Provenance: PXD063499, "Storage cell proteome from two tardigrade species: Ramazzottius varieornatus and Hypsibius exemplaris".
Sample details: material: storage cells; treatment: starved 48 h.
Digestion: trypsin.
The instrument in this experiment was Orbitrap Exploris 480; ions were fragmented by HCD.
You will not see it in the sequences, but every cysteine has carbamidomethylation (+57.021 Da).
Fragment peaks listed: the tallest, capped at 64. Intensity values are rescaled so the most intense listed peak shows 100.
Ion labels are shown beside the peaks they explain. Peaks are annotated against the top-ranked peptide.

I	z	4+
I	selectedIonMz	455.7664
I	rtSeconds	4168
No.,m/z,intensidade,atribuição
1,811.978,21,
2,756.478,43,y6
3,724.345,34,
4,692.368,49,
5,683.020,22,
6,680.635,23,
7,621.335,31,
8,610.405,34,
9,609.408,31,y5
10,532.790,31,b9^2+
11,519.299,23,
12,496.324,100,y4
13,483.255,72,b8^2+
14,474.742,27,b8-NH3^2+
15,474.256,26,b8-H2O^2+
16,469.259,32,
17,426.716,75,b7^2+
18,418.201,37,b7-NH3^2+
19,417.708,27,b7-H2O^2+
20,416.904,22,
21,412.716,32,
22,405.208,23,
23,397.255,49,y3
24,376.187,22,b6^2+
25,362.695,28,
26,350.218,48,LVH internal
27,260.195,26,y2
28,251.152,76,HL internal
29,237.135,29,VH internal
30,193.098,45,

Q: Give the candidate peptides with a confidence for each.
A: KIEEHNTLVFLVHLK - 0.99

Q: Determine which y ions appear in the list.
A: y2, y3, y4, y5 and y6.